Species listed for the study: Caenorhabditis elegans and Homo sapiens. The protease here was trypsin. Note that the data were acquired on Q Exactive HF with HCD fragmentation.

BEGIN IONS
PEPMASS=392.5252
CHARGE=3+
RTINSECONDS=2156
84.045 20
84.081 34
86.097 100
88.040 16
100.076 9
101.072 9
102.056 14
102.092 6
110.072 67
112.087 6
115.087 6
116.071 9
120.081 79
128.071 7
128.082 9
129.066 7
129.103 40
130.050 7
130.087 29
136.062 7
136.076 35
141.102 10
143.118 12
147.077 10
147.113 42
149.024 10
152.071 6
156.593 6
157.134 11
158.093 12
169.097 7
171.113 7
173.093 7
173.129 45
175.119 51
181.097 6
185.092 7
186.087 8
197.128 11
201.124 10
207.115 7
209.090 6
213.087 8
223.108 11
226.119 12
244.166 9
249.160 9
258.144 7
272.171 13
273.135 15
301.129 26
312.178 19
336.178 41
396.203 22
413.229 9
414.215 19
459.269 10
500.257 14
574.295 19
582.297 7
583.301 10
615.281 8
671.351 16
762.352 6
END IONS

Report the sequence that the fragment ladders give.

The precursor is at m/z 392.5252, its charge is 3+, and its neutral mass is 1174.554 Da.

y-ion series, C-terminus onward, starting at 19.018 (water plus a proton):
y1 175.119: +156.101 = R
y2 312.178: +137.059 = H
y3 413.229: +101.051 = T
y4 500.257: +87.028 = S
y5 615.281: +115.024 = D
y6 762.352: +147.071 = F
From the last y ion to the intact peptide (MH+): 413.21 = residues left unassigned

Take a proton (1.007) as the start and read the b series from the N-terminus:
b2 301.129: +300.122 = a gap that may be H + Y, or N + W (this step gives no order)
b3 414.215: +113.086 = L/I

Sequence with mass gaps: (300.122 Da)LFDSTHR. Leu and Ile weigh the same, so both are written L.

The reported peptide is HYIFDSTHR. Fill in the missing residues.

HY weighs 300.122, for the gap of 300.122.
The whole peptide comes to 1174.552 Da, against 1174.554 measured.

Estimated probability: 0.99
Fragment annotation: immonium L/I at 86.097 | immonium D at 88.040 | immonium H at 110.072 | immonium R-NH3 at 112.087 | immonium F at 120.081 | immonium Y at 136.076 | y2^2 at 156.593 | y1-NH3 at 158.093 | y1 at 175.119 | y3^2 at 207.115 | a2 at 273.135 | b2 at 301.129 | y2 at 312.178 | b3-H2O at 396.203 | y3 at 413.229 | b3 at 414.215 | y4 at 500.257 | y5 at 615.281 | y6 at 762.352